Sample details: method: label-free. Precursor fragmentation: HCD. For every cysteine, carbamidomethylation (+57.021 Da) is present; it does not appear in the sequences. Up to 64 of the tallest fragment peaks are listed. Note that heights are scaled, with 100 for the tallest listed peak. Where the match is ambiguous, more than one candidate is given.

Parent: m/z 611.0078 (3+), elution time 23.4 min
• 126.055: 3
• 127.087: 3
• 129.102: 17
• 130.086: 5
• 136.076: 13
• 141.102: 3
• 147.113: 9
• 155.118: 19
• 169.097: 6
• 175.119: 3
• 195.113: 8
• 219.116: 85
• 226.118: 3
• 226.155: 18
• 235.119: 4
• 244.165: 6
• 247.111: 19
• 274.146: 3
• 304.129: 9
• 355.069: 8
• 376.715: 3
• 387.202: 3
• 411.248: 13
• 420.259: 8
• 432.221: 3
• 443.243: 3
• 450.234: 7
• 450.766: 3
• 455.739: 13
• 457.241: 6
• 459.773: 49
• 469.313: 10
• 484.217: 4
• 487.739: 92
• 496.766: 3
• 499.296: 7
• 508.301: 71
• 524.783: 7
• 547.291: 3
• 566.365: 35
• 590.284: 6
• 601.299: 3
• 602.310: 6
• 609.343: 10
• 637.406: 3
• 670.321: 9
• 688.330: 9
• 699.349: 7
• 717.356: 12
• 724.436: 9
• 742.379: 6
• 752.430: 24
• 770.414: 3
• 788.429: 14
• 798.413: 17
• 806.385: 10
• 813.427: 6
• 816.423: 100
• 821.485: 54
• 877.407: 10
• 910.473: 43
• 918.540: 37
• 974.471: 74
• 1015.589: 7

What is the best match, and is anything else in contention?
KPGPYSSVPPPSAPPPKK
ID confidence: almost certain

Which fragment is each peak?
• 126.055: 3 n/a
• 127.087: 3 n/a
• 129.102: 17 y1-18
• 130.086: 5 y1-17
• 136.076: 13 immonium Y
• 141.102: 3 internal AP-28
• 147.113: 9 y1
• 155.118: 19 n/a
• 169.097: 6 internal AP
• 175.119: 3 n/a
• 195.113: 8 internal PP
• 219.116: 85 n/a
• 226.118: 3 n/a
• 226.155: 18 b2
• 235.119: 4 n/a
• 244.165: 6 n/a
• 247.111: 19 n/a
• 274.146: 3 n/a
• 304.129: 9 n/a
• 355.069: 8 n/a
• 376.715: 3 n/a
• 387.202: 3 n/a
• 411.248: 13 y8^2+
• 420.259: 8 internal PPPK
• 432.221: 3 n/a
• 443.243: 3 n/a
• 450.234: 7 internal PPPSA
• 450.766: 3 y9-18^2+
• 455.739: 13 n/a
• 457.241: 6 b9^2+
• 459.773: 49 y9^2+
• 469.313: 10 y4
• 484.217: 4 n/a
• 487.739: 92 n/a
• 496.766: 3 b10-18^2+
• 499.296: 7 y10-18^2+
• 508.301: 71 y10^2+
• 524.783: 7 n/a
• 547.291: 3 n/a
• 566.365: 35 y5
• 590.284: 6 n/a
• 601.299: 3 n/a
• 602.310: 6 n/a
• 609.343: 10 n/a
• 637.406: 3 y6
• 670.321: 9 n/a
• 688.330: 9 n/a
• 699.349: 7 b7-18
• 717.356: 12 b7
• 724.436: 9 y7
• 742.379: 6 n/a
• 752.430: 24 n/a
• 770.414: 3 n/a
• 788.429: 14 a8
• 798.413: 17 b8-18
• 806.385: 10 n/a
• 813.427: 6 n/a
• 816.423: 100 b8
• 821.485: 54 y8
• 877.407: 10 n/a
• 910.473: 43 n/a
• 918.540: 37 y9
• 974.471: 74 n/a
• 1015.589: 7 y10